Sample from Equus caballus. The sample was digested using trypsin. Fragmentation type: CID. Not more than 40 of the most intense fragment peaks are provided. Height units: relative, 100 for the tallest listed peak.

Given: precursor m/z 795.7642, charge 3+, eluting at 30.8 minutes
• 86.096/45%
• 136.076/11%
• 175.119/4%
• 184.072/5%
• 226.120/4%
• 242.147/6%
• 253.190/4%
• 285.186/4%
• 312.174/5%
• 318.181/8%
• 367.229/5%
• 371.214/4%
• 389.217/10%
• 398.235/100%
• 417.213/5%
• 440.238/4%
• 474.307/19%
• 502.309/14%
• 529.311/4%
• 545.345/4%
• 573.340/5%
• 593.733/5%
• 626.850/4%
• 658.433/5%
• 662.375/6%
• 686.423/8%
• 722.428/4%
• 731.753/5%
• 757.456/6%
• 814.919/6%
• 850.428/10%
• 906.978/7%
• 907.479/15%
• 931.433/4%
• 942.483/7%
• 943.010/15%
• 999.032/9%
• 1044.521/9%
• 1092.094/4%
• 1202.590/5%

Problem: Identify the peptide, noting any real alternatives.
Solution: FGLALAIAGGVVNSALYNVDAGHR - high, 99%

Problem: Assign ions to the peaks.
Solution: 86.10 immonium L/I, 136.08 immonium Y, 175.12 y(1), 242.15 int. GLA, 312.17 y(2), 318.18 b(3), 371.21 b(4)-18, 389.22 b(4), 440.24 y(4), 474.31 a(5), 502.31 b(5), 545.35 a(6), 573.34 b(6), 686.42 b(7), 757.46 b(8), 814.92 y(16)^2+, 850.43 y(17)^2+, 906.98 y(18)^2+, 931.43 y(8), 942.48 y(19)^2+, 999.03 y(20)^2+, 1044.52 y(9), 1202.59 y(11)

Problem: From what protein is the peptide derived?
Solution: Prohibitin (PHB1, A0A3Q2H5B0), residues 12 to 35.

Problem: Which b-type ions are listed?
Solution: b3, b4, b5, b6, b7 and b8.

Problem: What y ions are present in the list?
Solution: y1, y2, y4, y8, y9, y11, y16, y17, y18, y19 and y20.

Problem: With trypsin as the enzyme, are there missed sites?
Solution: There are none.